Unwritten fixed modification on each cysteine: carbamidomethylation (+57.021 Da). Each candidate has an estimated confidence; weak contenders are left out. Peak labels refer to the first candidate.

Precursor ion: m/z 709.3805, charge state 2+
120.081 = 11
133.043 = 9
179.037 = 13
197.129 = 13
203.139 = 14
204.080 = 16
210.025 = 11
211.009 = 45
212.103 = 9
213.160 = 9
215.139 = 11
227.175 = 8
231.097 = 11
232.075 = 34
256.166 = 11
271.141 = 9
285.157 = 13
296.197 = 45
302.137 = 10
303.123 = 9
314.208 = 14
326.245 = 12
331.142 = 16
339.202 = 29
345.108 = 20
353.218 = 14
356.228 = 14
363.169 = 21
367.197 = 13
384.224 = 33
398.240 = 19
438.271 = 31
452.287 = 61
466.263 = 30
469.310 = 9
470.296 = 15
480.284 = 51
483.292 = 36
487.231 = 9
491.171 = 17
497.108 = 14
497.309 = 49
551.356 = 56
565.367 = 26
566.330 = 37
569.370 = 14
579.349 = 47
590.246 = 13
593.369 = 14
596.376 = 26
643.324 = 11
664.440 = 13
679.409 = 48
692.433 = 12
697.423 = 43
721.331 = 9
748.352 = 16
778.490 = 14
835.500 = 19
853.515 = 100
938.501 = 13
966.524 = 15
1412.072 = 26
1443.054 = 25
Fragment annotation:
* 203.139 = y2
* 363.169 = y3
* 721.331 = y7
* 215.139 = b2
* 314.208 = b3
* 470.296 = b5
* 569.370 = b6
* 697.423 = b8
* 853.515 = b10
* 197.129 = b2-H2O
* 296.197 = b3-H2O
* 452.287 = b5-H2O
* 551.356 = b6-H2O
* 679.409 = b8-H2O
* 778.490 = b9-H2O
* 835.500 = b10-H2O
* 256.166 = int. VVG
* 285.157 = int. GVGA
* 133.043 = imm(C(cam))
Peptide: ITVVGVGAVGMACAI
Estimated confidence: firm
Modifications: only the fixed ones
Molecular formula: C61H108N16O18S2
Theoretical neutral mass: 1416.7469 Da
Mass error: -0.3 ppm
Share of listed intensity explained: 37%
Bond coverage: 8 of 14
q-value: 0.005
Species: Homo sapiens
Neutral mass: 1416.746 Da

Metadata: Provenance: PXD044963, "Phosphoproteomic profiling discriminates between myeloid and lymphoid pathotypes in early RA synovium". Taxonomy: Homo sapiens. Conditions of this sample: material: synovial tissue biopsy; clinical group: rheumatoid arthritis, lymphoid pathotype; treatment: none (treatment-naive); extract: total proteome. The peptides result from digestion with trypsin. Instrument used: Q Exactive.